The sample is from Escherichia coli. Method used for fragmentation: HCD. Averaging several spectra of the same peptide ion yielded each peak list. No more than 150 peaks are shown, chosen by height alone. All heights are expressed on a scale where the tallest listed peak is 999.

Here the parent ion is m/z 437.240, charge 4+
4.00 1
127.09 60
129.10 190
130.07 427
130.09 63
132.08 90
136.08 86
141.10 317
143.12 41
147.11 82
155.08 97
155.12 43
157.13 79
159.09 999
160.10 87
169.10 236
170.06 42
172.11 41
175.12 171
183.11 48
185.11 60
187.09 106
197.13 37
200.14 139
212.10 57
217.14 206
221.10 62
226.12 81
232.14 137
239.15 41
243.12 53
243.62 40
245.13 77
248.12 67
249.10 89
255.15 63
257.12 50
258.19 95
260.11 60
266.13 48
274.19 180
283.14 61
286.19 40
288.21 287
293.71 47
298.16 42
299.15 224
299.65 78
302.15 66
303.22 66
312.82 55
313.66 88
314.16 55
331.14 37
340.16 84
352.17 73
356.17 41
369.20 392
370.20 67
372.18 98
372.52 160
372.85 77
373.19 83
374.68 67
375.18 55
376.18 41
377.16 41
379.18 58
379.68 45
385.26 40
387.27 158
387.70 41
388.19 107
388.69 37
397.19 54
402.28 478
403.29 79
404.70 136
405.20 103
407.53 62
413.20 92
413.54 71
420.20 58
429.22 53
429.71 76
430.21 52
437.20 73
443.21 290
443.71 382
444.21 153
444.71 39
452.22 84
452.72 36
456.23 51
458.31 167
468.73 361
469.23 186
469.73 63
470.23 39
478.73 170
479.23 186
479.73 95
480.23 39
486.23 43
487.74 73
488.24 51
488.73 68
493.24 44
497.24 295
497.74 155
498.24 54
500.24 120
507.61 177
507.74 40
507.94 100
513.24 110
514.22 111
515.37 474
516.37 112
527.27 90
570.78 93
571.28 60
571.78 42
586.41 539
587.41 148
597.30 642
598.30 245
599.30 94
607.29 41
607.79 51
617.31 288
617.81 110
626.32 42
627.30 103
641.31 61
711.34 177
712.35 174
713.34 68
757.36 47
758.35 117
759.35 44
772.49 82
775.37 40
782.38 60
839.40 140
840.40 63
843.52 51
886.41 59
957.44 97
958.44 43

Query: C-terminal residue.
Residue: lysine (K).

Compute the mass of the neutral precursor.
(m/z − 1.00728) × 4 = 1744.931 Da.

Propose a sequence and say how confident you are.
QHQHLMQAWAIVRK
Reliability: very strong, 99%

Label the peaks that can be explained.
y1-H2O 129.10
y1-NH3 130.09
y1 147.11
imm W 159.09
imm W 13C 160.10
b2-H2O 248.12
b2-NH3 249.10
b4-H2O++ 257.12
y4++ 258.19
b2 266.13
y2-NH3 286.19
y5++ 293.71
y2 303.22
b5-H2O++ 313.66
b5-NH3++ 314.16
internal MQA 331.14
internal LMQ 373.19
b3-H2O 376.18
b3-NH3 377.16
b6-H2O++ 379.18
b6-NH3++ 379.68
y3-NH3 385.26
b6++ 388.19
b6++ 13C 388.69
y3 402.28
y3 13C 403.29
b7-H2O++ 443.21
b7-NH3++ 443.71
b7-NH3++ 13C 444.21
b7-NH3++ 13C2 444.71
b7++ 452.22
b7++ 13C 452.72
b8-H2O++ 478.73
b8-NH3++ 479.23
b8-NH3++ 13C 479.73
b8-NH3++ 13C2 480.23
b8++ 487.74
b8++ 13C 488.24
b4-H2O 513.24
b4-NH3 514.22
y4 515.37
y4 13C 516.37
y5 586.41
y5 13C 587.41
b10-H2O++ 607.29
b10-NH3++ 607.79
b5-H2O 626.32
b5-NH3 627.30
b6-H2O 757.36
b6-NH3 758.35
b6-NH3 13C 759.35
y6 772.49
b6 775.37
y7 843.52
b7-NH3 886.41
b8-NH3 957.44
b8-NH3 13C 958.44

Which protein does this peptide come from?
Arginine--tRNA ligase (argS, P11875), residues 341 to 354.